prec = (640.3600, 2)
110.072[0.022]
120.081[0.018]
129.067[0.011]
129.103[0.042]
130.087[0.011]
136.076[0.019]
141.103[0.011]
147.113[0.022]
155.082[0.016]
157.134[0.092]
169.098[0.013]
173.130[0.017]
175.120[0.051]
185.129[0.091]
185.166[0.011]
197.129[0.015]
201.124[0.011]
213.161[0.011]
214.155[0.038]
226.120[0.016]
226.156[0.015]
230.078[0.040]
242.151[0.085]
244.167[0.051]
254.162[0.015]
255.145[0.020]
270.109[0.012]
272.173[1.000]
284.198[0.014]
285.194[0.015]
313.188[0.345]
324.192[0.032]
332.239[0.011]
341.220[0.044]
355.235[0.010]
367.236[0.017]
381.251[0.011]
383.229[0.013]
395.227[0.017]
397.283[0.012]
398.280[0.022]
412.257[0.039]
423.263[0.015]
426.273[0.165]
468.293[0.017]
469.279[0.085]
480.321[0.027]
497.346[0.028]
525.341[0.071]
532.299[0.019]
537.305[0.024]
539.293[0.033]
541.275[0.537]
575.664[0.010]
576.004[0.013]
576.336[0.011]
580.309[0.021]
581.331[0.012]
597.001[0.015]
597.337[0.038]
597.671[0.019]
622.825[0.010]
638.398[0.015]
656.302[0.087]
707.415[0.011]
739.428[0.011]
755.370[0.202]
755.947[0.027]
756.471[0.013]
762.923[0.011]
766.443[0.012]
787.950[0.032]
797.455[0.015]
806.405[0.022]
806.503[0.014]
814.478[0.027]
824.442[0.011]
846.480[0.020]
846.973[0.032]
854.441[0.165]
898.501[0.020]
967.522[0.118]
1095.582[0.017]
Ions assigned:
155.08 internal PG
157.13 a2
175.12 y1
185.13 b2
185.17 internal LV-CO
213.16 internal LV
214.16 internal LQ-CO
242.15 internal LQ
254.16 y2-H2O
255.15 y2-NH3
270.11 internal DPG
272.17 y2
285.19 a3
313.19 b3
341.22 internal QLV
355.24 internal LQL
398.28 a4
426.27 b4
497.35 a5
525.34 b5
539.29 y10-H2O++
541.28 y5
656.30 y6
755.37 y7
854.44 y8
967.52 y9
1095.58 y10
Sequence: ALQLVVDPGDPR [very likely]
Mods: none
Molecular formula: C56H94N16O18
Monoisotopic mass: 1278.6932 Da
Precursor error: +9.6 ppm
Species: Homo sapiens
Measured neutral mass: 1278.705 Da

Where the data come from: The sample was obtained from Homo sapiens. The fragments were produced by HCD.